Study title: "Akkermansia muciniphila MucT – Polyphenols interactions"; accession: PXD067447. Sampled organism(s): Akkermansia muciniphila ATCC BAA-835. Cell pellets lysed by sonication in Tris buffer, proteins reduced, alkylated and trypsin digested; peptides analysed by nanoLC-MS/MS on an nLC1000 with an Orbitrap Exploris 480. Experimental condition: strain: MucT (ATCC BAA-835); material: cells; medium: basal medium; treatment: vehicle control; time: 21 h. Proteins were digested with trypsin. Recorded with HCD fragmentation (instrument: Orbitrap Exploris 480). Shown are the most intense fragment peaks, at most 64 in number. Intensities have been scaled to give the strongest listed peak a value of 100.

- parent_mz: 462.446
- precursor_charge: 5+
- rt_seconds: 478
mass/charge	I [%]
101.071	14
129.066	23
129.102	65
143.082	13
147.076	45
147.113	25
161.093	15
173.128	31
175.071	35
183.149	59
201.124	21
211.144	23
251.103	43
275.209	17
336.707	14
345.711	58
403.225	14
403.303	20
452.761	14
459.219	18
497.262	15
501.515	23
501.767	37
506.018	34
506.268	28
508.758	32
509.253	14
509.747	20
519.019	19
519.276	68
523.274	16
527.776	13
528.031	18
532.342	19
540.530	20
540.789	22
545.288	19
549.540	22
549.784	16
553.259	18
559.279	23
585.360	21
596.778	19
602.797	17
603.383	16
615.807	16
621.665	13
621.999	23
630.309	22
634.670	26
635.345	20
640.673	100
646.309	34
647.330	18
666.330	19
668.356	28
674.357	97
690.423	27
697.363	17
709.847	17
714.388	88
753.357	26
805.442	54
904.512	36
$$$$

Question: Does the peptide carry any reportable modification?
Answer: No.

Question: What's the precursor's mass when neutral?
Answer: Take the m/z, subtract 1.00728, multiply what remains by 5, and you get 2307.194 Da.

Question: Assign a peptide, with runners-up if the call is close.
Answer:
1. ISSTGSGHHRGDLVVDSAEKKK (confidence 0.99)

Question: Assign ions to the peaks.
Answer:
y1-H2O+: 129.10
y1+: 147.11
a2+: 173.13
b2+: 201.12
y2+: 275.21
y6-H2O++: 336.71
y6++: 345.71
y7++: 403.23
y3+: 403.30
y8++: 452.76
y4+: 532.34
b12++: 596.78
y5+: 603.38
y17+++: 621.67
y17+++ M+1: 622.00
y18+++: 640.67
y19+++: 674.36
y6+: 690.42
y7+: 805.44
y8+: 904.51

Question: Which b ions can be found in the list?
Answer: b2 and b12.